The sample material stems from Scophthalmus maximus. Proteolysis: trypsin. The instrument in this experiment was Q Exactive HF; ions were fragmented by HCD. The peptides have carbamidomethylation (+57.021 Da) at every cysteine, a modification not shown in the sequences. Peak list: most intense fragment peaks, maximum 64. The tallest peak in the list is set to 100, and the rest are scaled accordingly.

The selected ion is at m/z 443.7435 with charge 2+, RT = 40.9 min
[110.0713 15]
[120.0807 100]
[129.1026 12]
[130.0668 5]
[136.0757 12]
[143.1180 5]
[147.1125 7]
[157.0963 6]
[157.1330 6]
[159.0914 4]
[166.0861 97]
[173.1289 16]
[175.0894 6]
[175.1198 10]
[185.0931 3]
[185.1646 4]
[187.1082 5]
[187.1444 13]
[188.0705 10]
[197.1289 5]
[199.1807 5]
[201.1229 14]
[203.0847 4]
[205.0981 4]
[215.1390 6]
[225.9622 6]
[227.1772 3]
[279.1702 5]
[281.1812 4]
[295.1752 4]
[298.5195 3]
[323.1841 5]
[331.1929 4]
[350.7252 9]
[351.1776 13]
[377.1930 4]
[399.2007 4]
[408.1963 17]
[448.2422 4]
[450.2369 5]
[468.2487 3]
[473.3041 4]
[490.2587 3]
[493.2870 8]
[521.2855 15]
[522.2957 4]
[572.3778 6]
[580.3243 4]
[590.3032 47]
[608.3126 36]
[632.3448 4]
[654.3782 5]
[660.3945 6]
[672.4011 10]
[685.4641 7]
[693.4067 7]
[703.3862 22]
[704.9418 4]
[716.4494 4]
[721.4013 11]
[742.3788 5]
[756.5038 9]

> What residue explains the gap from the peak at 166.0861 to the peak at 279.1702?
Between the peaks lies a gap of 113.0841, matching leucine or isoleucine (L/I), for which the residue mass is 113.0841.

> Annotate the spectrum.
y1 +F (166.0861) | y2 +L (279.1702) | b4 (351.1776) | b5 +G (408.1963) | b6 +I (521.2855) | b7 +S (608.3126) | b8 +L (721.4013) | b7-H2O (590.3032) | b8-H2O (703.3862) | a4 (323.1841) | a6 (493.2870) | a8 (693.4067) | int. IS-CO (173.1289) | int. IS (201.1229) | immonium H (110.0713) | immonium F (120.0807)

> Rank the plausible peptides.
AAAHGISLF
Estimated probability: 98%